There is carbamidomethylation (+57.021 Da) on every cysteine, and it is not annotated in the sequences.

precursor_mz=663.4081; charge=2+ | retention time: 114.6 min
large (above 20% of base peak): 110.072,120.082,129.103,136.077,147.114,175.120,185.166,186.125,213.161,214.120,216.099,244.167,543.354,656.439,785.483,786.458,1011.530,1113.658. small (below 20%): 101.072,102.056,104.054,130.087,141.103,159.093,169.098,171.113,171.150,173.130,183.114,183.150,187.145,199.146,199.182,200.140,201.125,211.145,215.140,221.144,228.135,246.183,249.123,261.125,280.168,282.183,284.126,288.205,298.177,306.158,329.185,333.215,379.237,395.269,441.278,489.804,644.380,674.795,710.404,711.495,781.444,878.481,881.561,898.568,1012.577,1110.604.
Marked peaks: 147.114 [y1+] | 246.183 [y2+] | 333.215 [y3+] | 543.354 [y5+] | 656.439 [y6+] | 785.483 [y7+] | 898.568 [y8+] | 1113.658 [y10+] | 213.161 [b2+] | 129.103 [y1-H2O+] | 130.087 [y1-NH3+] | 441.278 [y8-NH3++] | 185.166 [a2+] | 280.168 [int PLS-H2O] | 298.177 [int PLS] | 329.185 [int LTN] | 102.056 [immonium E]
First choice: VLTNLELPLSVK
Assignment confidence: 0.99
Competing matches: none close
Mods: none
Cleavages seen: 8 of 11
From protein: U3 small nucleolar RNA-associated protein 22 (UTP22, A0A1D8PGM4)
Position in protein: 705-716
Precursor neutral mass: 1324.802 Da
Stretches of unproven order: V1-L2, T3-N4, P8-L9

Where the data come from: Species of origin: Candida albicans. Sample details: material: isolated mitochondria; extract: FASP trypsin digest. Proteolysis: trypsin. Instrument and fragmentation method: LTQ Orbitrap Elite, HCD.